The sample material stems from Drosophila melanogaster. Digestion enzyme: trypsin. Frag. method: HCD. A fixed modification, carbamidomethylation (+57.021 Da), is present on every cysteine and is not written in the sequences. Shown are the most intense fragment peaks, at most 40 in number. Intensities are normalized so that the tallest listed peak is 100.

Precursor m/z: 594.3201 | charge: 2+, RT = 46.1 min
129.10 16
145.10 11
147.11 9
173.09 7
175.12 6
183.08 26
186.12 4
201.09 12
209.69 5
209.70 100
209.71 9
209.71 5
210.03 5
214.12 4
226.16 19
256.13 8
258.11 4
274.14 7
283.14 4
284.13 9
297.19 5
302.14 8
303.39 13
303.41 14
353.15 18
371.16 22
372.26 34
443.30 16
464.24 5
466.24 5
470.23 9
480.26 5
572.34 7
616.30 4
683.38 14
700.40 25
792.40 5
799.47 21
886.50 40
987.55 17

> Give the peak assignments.
147.11 is y1 | 372.26 is y3 | 443.30 is y4 | 572.34 is y5 | 700.40 is y6 | 799.47 is y7 | 886.50 is y8 | 987.55 is y9 | 201.09 is b2 | 302.14 is b3 | 616.30 is b6 | 129.10 is y1-H2O | 683.38 is y6-NH3 | 183.08 is b2-H2O | 284.13 is b3-H2O | 371.16 is b4-H2O | 470.23 is b5-H2O | 173.09 is a2 | 274.14 is a3 | 226.16 is internal-PK | 258.11 is internal-QE | 297.19 is internal-APK

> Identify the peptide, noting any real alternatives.
(+42.01)-SATSVQEAPKK (0.99)

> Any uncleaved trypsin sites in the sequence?
The number of missed sites is 1: after K10.